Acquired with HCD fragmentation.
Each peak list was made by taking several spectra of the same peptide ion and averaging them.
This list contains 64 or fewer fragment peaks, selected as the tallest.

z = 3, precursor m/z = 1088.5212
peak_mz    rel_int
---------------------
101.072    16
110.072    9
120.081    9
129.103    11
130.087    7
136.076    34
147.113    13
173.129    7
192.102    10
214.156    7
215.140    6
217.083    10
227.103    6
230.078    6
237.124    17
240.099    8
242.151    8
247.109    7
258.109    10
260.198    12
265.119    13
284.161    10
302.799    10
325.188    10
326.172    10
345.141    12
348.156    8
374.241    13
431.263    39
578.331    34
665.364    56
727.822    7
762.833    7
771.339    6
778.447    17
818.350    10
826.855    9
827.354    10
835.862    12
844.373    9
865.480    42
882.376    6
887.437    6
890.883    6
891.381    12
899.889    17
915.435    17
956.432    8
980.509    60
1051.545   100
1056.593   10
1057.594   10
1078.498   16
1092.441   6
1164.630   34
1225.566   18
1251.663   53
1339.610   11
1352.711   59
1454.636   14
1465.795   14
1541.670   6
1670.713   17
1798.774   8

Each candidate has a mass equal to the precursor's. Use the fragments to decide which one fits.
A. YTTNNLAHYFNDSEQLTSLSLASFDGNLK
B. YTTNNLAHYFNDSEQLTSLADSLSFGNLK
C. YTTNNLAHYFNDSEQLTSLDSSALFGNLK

Option: B; peptide: YTTNNLAHYFNDSEQLTSLADSLSFGNLK. Matched b and y ions stand at 23 for A, 28 for B and 24 for C.

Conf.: 99%
Ion assignments:
ion	m/z
imm. Q	101.072
imm. H	110.072
imm. F	120.081
y1-H2O	129.103
y1-NH3	130.087
imm. Y	136.076
y1	147.113
int(QL-CO)	214.156
int(LT)	215.140
int(SE)	217.083
int(ND)	230.078
a2	237.124
int(EQ-H2O)	240.099
int(QL)	242.151
b2-H2O	247.109
int(EQ)	258.109
y2	260.198
b2	265.119
int(SEQ)	345.141
b3-H2O	348.156
y3	374.241
y4	431.263
y5	578.331
y6	665.364
b12++	727.822
b13++	771.339
y7	778.447
b14-H2O++	826.855
b14-NH3++	827.354
b14++	835.862
y8	865.480
a8	887.437
b15-H2O++	890.883
b15-NH3++	891.381
b15++	899.889
b8	915.435
b16++	956.432
y9	980.509
y10	1051.545
b9	1078.498
y11	1164.630
b10	1225.566
y12	1251.663
b11	1339.610
y13	1352.711
b12	1454.636
y14	1465.795
b13	1541.670
b14	1670.713
b15	1798.774